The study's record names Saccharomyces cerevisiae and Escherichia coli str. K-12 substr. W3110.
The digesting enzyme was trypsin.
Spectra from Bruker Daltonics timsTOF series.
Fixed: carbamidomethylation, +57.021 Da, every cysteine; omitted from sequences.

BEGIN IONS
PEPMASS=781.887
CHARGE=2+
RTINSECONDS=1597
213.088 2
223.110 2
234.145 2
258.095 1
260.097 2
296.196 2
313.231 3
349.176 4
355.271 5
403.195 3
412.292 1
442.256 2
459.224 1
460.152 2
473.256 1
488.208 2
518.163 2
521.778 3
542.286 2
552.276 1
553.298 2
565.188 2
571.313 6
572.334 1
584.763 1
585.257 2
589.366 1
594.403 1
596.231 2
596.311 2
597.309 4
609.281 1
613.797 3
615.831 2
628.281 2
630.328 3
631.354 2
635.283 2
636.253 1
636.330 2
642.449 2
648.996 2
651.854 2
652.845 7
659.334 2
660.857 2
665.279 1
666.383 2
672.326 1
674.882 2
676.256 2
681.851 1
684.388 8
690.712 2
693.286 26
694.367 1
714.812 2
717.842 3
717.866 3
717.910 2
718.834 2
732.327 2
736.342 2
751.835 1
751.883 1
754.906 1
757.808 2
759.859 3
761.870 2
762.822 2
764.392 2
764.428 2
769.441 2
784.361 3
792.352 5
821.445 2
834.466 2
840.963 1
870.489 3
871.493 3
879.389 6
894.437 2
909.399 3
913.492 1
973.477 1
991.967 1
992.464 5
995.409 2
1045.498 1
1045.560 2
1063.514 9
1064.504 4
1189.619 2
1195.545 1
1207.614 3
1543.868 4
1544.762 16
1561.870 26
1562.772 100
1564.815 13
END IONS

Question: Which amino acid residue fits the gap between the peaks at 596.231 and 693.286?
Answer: The separation is 97.055, consistent with proline (P) at residue mass 97.053.

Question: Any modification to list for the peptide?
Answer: No reportable modification.

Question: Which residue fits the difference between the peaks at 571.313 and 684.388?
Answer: Subtraction gives 113.075, which matches the residue mass of leucine or isoleucine (L/I) (113.084).

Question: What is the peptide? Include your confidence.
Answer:
1. EELKALSVPCSDSK [confident]

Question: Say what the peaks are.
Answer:
234.15	y_2
349.18	y_3
460.15	internal-PCSD
553.30	b_5-H2O
571.31	b_5
596.23	y_5
596.31	y_11²⁺
652.85	y_12²⁺
666.38	b_6-H2O
676.26	y_6-NH3
684.39	b_6
693.29	y_6
792.35	y_7
870.49	b_8
879.39	y_8
992.46	y_9
1045.50	y_10-H2O
1063.51	y_10
1562.77	parent